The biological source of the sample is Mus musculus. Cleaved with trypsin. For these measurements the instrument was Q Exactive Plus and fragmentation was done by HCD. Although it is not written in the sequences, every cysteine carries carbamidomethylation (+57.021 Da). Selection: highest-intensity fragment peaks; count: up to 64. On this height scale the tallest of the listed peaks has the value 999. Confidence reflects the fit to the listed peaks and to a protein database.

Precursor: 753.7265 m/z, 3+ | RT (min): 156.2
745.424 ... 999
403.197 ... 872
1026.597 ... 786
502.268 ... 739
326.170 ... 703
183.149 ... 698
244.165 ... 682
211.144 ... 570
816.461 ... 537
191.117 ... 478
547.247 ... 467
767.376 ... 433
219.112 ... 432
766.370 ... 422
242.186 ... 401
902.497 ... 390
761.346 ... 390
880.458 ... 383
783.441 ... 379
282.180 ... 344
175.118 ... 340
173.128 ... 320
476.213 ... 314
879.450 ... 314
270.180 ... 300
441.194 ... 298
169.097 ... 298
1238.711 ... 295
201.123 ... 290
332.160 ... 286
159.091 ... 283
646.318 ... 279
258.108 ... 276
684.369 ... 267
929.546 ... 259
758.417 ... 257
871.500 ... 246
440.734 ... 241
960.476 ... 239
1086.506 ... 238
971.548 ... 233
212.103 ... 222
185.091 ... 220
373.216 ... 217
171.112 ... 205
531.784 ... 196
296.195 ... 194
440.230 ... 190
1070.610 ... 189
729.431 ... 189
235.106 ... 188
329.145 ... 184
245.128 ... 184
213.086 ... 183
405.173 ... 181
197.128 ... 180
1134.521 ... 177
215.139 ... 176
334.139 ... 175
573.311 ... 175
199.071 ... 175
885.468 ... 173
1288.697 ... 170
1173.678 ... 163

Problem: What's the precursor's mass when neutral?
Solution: 2258.158 Da, found by subtracting 1.00728 from the m/z and multiplying the difference by 3.

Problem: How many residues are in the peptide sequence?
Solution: The peptide is 22 residues long.

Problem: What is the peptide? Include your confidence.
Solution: AFADAAVDPIDFPLAPAYAVPK
Match confidence: 99%

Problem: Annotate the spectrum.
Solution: 244.165 (y_2 +PK), 745.424 (y_7), 373.216 (y_7++), 816.461 (y_8 +A), 929.546 (y_9 +L), 1026.597 (y_10 +P), 1288.697 (y_12 +DF), 219.112 (b_2 +AF), 405.173 (b_4 +AD), 476.213 (b_5 +A), 547.247 (b_6 +A), 646.318 (b_7 +V), 761.346 (b_8 +D), 1086.506 (b_11 +PID), 191.117 (a_2), 258.108 (int. ADA), 282.180 (int. PLA), 326.170 (int. DPI), 329.145 (int. ADAA), 332.160 (int. PAY), 334.139 (int. FAD), 403.197 (int. APAY), 441.194 (int. DPID), 502.268 (int. PAYAV)

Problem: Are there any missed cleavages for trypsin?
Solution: No, none.